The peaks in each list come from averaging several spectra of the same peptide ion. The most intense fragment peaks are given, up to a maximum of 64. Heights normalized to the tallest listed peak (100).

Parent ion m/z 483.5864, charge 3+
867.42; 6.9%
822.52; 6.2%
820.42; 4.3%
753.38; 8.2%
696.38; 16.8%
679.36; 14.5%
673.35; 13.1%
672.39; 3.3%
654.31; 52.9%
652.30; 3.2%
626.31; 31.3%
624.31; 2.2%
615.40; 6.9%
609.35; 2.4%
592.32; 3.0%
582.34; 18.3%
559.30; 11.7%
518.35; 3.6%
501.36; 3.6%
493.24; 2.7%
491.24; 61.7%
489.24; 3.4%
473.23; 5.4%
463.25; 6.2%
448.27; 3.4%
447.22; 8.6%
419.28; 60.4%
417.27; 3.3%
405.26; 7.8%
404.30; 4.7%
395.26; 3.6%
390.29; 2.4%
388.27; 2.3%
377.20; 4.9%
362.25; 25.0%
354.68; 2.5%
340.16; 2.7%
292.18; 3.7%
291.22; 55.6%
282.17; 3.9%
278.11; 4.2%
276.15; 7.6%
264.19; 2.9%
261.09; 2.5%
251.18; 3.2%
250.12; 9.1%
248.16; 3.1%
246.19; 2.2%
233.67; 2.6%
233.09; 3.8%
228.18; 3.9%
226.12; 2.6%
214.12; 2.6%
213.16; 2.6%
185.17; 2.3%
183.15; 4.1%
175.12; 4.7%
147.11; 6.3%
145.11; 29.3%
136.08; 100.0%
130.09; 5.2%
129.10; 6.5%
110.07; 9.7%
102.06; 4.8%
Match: [iTRAQ4plex]-MTNYVNYGAK[iTRAQ4plex] [0.99]
Elemental formula: C59[13C]6H101N15[15N]2O18S; Share of listed intensity explained: 74%; Backbone bonds with an ion: 9 of 9; Source protein: DNA/RNA-binding protein ALBA1 (ALBA1, Q8IAX8); Protein positions: 21-30
Fragment annotation:
867.42; 6.9% [b6]
822.52; 6.2% [?]
820.42; 4.3% [?]
753.38; 8.2% [b5]
696.38; 16.8% [y5]
679.36; 14.5% [y5-NH3]
673.35; 13.1% [?]
672.39; 3.3% [?]
654.31; 52.9% [b4]
652.30; 3.2% [?]
626.31; 31.3% [a4]
624.31; 2.2% [?]
615.40; 6.9% [?]
609.35; 2.4% [?]
592.32; 3.0% [?]
582.34; 18.3% [y4]
559.30; 11.7% [?]
518.35; 3.6% [?]
501.36; 3.6% [?]
493.24; 2.7% [?]
491.24; 61.7% [b3]
489.24; 3.4% [?]
473.23; 5.4% [b3-H2O]
463.25; 6.2% [a3]
448.27; 3.4% [?]
447.22; 8.6% [?]
419.28; 60.4% [y3]
417.27; 3.3% [?]
405.26; 7.8% [?]
404.30; 4.7% [?]
395.26; 3.6% [?]
390.29; 2.4% [?]
388.27; 2.3% [?]
377.20; 4.9% [b2]
362.25; 25.0% [y2]
354.68; 2.5% [?]
340.16; 2.7% [?]
292.18; 3.7% [?]
291.22; 55.6% [y1]
282.17; 3.9% [?]
278.11; 4.2% [internal NY]
276.15; 7.6% [b1]
264.19; 2.9% [?]
261.09; 2.5% [?]
251.18; 3.2% [?]
250.12; 9.1% [internal NY-CO]
248.16; 3.1% [a1]
246.19; 2.2% [?]
233.67; 2.6% [?]
233.09; 3.8% [?]
228.18; 3.9% [?]
226.12; 2.6% [?]
214.12; 2.6% [internal VN]
213.16; 2.6% [?]
185.17; 2.3% [?]
183.15; 4.1% [?]
175.12; 4.7% [?]
147.11; 6.3% [?]
145.11; 29.3% [intact tag]
136.08; 100.0% [imm Y]
130.09; 5.2% [?]
129.10; 6.5% [?]
110.07; 9.7% [?]
102.06; 4.8% [?]

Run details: The sample was taken from Plasmodium falciparum. Method used for fragmentation: HCD.